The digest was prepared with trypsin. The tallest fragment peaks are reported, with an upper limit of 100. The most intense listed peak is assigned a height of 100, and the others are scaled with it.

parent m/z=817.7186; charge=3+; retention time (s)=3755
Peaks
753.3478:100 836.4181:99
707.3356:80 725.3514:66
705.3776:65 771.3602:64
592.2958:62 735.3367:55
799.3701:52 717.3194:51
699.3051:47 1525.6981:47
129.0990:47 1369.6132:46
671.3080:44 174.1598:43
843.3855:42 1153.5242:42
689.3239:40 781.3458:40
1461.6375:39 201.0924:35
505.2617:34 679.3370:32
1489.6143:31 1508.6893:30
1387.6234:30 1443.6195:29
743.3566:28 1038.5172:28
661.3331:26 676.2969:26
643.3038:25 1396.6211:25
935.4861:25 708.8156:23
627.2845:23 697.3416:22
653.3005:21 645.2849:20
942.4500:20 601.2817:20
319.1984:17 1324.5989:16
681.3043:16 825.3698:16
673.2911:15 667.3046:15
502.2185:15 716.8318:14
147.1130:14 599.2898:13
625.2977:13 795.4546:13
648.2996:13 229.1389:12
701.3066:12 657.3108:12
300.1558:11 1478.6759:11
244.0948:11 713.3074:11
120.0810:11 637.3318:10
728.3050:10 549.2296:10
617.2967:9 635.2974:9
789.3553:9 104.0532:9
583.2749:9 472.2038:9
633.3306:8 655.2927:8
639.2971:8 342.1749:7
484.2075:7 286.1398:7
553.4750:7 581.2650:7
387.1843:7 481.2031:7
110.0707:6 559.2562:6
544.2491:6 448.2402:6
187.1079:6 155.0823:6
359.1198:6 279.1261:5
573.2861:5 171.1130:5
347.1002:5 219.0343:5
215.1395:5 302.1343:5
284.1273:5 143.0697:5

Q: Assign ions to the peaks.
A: 147.1130 = y1 +K, 319.1984 = y3 +TA, 448.2402 = y4 +E, 505.2617 = y5 +G, 592.2958 = y6 +S, 705.3776 = y7 +L, 836.4181 = y8 +M, 935.4861 = y9 +V, 1153.5242 = y11 +DC, 1396.6211 = y14 +DGA, 300.1558 = b3 +AEV, 387.1843 = b4 +S, 502.2185 = b5 +D, 601.2817 = b6 +V, 843.3855 = b9 +GNA, 942.4500 = b10 +V, 484.2075 = b5-H2O, 583.2749 = b6-H2O, 825.3698 = b9-H2O, 1038.5172 = b11-NH3, 573.2861 = a6, 244.0948 = internal DGA, 286.1398 = internal LDG, 302.1343 = internal VSD, 342.1749 = internal VGNA, 347.1002 = internal GADC, 359.1198 = internal DGAD, 104.0532 = immonium M

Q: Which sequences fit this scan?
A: AEVSDVGNAVLDGADCVMLSGETAK
Chance of being right: 0.99